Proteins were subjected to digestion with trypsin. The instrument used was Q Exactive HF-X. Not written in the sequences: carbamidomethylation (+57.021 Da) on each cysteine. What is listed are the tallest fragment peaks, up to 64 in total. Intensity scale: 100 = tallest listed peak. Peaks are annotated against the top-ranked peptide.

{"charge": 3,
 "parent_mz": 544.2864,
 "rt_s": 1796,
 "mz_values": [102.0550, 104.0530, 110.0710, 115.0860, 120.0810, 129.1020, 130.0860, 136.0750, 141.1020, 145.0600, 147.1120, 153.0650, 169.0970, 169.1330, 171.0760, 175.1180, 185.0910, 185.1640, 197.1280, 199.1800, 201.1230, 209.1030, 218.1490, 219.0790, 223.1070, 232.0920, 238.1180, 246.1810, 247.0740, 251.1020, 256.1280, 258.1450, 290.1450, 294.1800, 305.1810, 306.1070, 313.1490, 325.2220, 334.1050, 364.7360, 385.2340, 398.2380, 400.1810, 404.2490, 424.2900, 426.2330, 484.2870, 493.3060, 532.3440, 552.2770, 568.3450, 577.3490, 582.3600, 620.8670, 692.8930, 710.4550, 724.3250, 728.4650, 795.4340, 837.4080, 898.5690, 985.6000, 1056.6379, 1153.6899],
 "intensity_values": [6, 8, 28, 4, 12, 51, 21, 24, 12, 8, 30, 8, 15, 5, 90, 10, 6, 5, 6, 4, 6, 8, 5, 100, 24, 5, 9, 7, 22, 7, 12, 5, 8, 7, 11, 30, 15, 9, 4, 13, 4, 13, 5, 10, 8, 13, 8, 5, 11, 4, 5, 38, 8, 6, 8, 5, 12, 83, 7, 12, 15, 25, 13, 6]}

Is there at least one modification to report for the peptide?
The answer is no.

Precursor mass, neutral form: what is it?
1629.837 Da. Working: subtract the proton mass 1.00728 from the m/z, then multiply by 3.

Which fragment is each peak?
m/z 104.0530: Imm-M
m/z 129.1020: y1-H2O
m/z 130.0860: y1-NH3
m/z 141.1020: internal-PA-CO
m/z 145.0600: internal-SG
m/z 147.1120: y1
m/z 169.0970: internal-PA
m/z 169.1330: internal-PV-CO
m/z 185.0910: internal-SP
m/z 197.1280: internal-PV
m/z 201.1230: y2-NH3
m/z 218.1490: y2
m/z 219.0790: a2
m/z 232.0920: internal-SGS
m/z 238.1180: internal-SPA-H2O
m/z 247.0740: b2
m/z 256.1280: internal-SPA
m/z 258.1450: internal-SGI
m/z 305.1810: y3
m/z 306.1070: a3
m/z 313.1490: internal-GSPA
m/z 325.2220: internal-PVK
m/z 334.1050: b3
m/z 364.7360: y7(2+)
m/z 404.2490: y4
m/z 424.2900: internal-PVKV
m/z 426.2330: internal-PASGI
m/z 493.3060: y10(2+)
m/z 532.3440: y5
m/z 568.3450: y12-H2O(2+)
m/z 577.3490: y12(2+)
m/z 582.3600: internal-PVKVSA
m/z 620.8670: y13(2+)
m/z 692.8930: y15(2+)
m/z 710.4550: y7-H2O
m/z 728.4650: y7
m/z 898.5690: y9
m/z 985.6000: y10
m/z 1056.6379: y11
m/z 1153.6899: y12

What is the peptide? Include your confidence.
DMSGSPASGIPVKVSAK
Confidence: high, 99%

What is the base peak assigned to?
You are looking at a2 at m/z 219.0790, which corresponds to the first 2 residues (DM), charge 1+, minus CO.

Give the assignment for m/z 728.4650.
m/z: 728.4650 | Ion: y7 | Description: the last 7 residues (PVKVSAK), charge 1+